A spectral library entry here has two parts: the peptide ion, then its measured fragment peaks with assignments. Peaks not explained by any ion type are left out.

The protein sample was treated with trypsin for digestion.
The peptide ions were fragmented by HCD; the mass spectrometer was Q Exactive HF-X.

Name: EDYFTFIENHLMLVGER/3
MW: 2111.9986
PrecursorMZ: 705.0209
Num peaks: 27
120.0825 93 immonium F
136.0775 100 immonium Y
175.1211 23 y1
217.0845 11 a2
221.1309 13 internal FT-CO
227.0689 20 b2-H2O
245.0798 39 b2
249.1267 24 internal FT
361.1880 28 y3
390.1364 14 b3-H2O
408.1463 15 b3
460.2583 16 y4
534.7924 16 y9++
573.3439 19 y5
590.3074 10 y10-H2O++
599.3123 20 y10++
638.2549 10 b5-H2O
655.8585 44 y11++
720.8850 11 y12-NH3++
729.3900 48 y12++
771.4027 10 y13-NH3++
779.9152 68 y13++
817.4705 32 y7
853.4510 21 y14++
954.5300 16 y8
1068.5684 14 y9
1197.6232 15 y10
Confidence: strong

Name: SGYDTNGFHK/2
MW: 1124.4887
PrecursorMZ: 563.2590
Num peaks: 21
110.0734 9 immonium H
117.0679 8 a2
120.0827 7 immonium F
129.1041 19 y1-H2O
130.0883 10 y1-NH3
136.0777 100 immonium Y
145.0627 12 b2
147.1148 16 y1
266.1640 6 y2-H2O
284.1758 16 y2
308.1293 6 b3
423.1578 6 b4
431.2435 9 y3
488.2690 10 y4
491.2293 9 y8++
519.7435 7 y9++
602.3094 6 y5
703.3591 19 y6
800.3790 5 y7-H2O
801.3611 8 y7-NH3
818.3945 26 y7
Confidence: very strong